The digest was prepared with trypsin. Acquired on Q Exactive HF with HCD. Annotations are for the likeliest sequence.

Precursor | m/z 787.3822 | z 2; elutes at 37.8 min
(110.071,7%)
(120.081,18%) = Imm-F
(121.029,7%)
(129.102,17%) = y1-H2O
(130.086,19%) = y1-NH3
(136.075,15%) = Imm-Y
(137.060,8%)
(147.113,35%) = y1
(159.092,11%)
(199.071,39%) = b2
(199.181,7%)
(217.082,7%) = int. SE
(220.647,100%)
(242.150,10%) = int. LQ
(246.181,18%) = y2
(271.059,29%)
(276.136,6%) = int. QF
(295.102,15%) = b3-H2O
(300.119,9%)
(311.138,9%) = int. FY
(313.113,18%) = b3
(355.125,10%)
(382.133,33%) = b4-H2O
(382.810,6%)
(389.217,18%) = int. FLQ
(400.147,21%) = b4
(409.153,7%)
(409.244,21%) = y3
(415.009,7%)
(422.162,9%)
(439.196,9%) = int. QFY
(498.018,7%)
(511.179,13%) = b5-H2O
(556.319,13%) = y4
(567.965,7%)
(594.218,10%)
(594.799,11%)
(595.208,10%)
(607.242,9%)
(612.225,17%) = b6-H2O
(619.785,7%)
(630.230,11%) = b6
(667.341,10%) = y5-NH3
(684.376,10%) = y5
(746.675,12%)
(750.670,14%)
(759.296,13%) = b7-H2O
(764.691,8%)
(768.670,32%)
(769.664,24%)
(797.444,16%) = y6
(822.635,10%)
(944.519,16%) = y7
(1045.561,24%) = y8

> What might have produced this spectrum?
[Gln->pyro-Glu]-QSNSETFLQFYVK (99%)

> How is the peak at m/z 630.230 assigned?
Ion b6 is the peak at m/z 630.230: the first 6 residues (QSNSET), charge 1+.

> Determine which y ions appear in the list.
y1, y2, y3, y4, y5, y6, y7 and y8.

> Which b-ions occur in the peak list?
b2, b3, b4 and b6.

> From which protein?
Cell division control protein 53 (CDC53, Q12018), residues 103 to 115.